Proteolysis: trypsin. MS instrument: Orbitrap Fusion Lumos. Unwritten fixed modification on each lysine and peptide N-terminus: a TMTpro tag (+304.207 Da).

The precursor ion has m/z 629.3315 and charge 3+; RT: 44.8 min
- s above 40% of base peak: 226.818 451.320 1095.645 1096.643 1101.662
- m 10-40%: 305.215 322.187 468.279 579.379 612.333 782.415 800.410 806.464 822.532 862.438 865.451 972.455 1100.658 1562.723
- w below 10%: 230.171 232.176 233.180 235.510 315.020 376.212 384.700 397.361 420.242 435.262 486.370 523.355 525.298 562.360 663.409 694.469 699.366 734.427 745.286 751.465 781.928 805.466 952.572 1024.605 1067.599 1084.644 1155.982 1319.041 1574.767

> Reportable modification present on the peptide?
No, none.

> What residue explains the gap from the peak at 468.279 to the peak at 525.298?
Taking the difference yields 57.019, in agreement with glycine (G), residue mass 57.021.

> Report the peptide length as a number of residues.
12 amino acid residues.

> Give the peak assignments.
intact tag 305.215
y(1) 451.320
b(1) 468.279
b(2) 525.298
y(2)-NH3 562.360
y(2) 579.379
b(3) 612.333
y(3)-NH3 663.409
b(4) 699.366
y(4)-NH3 734.427
y(4) 751.465
b(5) 800.410
b(7) 972.455

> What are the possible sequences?
YGSSTDGYATQK
Match confidence: 99%

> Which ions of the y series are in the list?
y1, y2 and y4.

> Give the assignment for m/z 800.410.
m/z 800.410, ion b(5), the first 5 residues (YGSST), charge 1+.

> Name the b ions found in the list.
b1, b2, b3, b4, b5 and b7.

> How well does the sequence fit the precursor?
Expected m/z 629.3311; deviation +0.6 ppm.